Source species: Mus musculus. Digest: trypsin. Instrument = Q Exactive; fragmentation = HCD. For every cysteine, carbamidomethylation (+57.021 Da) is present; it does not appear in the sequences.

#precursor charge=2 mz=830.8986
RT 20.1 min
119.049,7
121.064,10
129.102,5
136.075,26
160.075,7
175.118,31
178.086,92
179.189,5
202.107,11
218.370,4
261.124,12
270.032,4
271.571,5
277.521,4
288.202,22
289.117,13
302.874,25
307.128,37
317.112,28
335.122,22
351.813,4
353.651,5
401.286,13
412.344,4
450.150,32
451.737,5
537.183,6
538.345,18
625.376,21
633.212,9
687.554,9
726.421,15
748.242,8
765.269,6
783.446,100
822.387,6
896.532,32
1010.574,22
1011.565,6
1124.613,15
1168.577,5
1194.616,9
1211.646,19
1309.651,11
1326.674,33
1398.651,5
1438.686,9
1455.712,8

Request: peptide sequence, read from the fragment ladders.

Precursor at m/z 830.8986 and 2+, hence neutral mass 1659.783 Da.

The y ions, taken from the C-terminus, build up from water plus a proton (19.018):
y1 175.118: +156.100 = R
y2 288.202: +113.084 = L/I
y3 401.286: +113.084 = L/I
y4 538.345: +137.059 = H
y5 625.376: +87.031 = S
y6 726.421: +101.045 = T
y7 783.446: +57.025 = G
y8 896.532: +113.086 = L/I
y9 1010.574: +114.042 = N
y10 1124.613: +114.039 = N
y11 1211.646: +87.033 = S
y12 1326.674: +115.028 = D
y13 1455.712: +129.038 = E
What is left from the last y ion to MH+: 205.08 = Y with the terminal +42.01

The b ions, taken from the N-terminus, build up from a proton (1.007):
b? 335.122: +334.115 = an unread stretch
b? 450.150: +115.028 = D
b? 537.183: +87.033 = S
b? 765.269: +228.086 = possibly M + P, or N + N (order not shown)

Answer: the peptide is (+42.01)-YEDSNNLGTSHLLR, with calculated mass 1659.785 Da. Note that the steps do not separate L from I.

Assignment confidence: 85%
Marked peaks: 136.075 = imm(Y) | 175.118 = y1 | 178.086 = a1 | 288.202 = y2 | 307.128 = a2 | 317.112 = b2-H2O | 335.122 = b2 | 401.286 = y3 | 450.150 = b3 | 537.183 = b4 | 538.345 = y4 | 625.376 = y5 | 633.212 = b5-H2O | 726.421 = y6 | 748.242 = b6-NH3 | 765.269 = b6 | 783.446 = y7 | 822.387 = p-NH3 2+ | 896.532 = y8 | 1010.574 = y9 | 1124.613 = y10 | 1194.616 = y11-NH3 | 1211.646 = y11 | 1309.651 = y12-NH3 | 1326.674 = y12 | 1438.686 = y13-NH3 | 1455.712 = y13